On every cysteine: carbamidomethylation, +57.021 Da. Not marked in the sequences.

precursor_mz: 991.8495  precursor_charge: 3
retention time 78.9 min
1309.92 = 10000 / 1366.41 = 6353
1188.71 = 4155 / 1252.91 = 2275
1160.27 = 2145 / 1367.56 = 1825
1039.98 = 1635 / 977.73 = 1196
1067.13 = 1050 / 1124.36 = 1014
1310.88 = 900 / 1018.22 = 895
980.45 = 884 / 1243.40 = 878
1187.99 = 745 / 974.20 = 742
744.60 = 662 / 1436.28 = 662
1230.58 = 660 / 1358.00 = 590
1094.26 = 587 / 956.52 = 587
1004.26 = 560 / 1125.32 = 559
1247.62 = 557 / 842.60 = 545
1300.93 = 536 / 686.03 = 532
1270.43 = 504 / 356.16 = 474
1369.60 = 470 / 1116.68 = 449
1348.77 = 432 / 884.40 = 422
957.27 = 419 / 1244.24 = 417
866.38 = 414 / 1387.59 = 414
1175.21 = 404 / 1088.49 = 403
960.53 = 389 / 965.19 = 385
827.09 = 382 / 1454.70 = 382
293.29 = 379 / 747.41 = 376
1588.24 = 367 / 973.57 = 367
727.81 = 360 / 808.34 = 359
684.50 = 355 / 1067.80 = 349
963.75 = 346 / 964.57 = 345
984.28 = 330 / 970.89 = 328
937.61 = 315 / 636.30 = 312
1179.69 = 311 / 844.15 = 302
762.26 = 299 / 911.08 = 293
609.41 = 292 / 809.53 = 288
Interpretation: NQIDQGADVIYAAAGATGIGVLQTAADNKK, 90%
Modified residues: none | Calculated mass: 2972.5203 Da | Precursor error: +2.1 ppm | Matched intensity: 34% | Order not shown by the fragments: N1-Q2, D4-A7, D8-I10, Y11-Q23, T24-K30
Identified fragments:
747.41 y7+
960.53 y20++
1124.36 y23++ +DVI
1309.92 y27++
1366.41 y28++ +I
356.16 b3+ +NQI
1243.40 y26-H2O++

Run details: The peptides come from proteins digested with trypsin. The peptides were measured on LTQ Orbitrap Elite. MS2 resolution: low (0.5 m/z tolerance).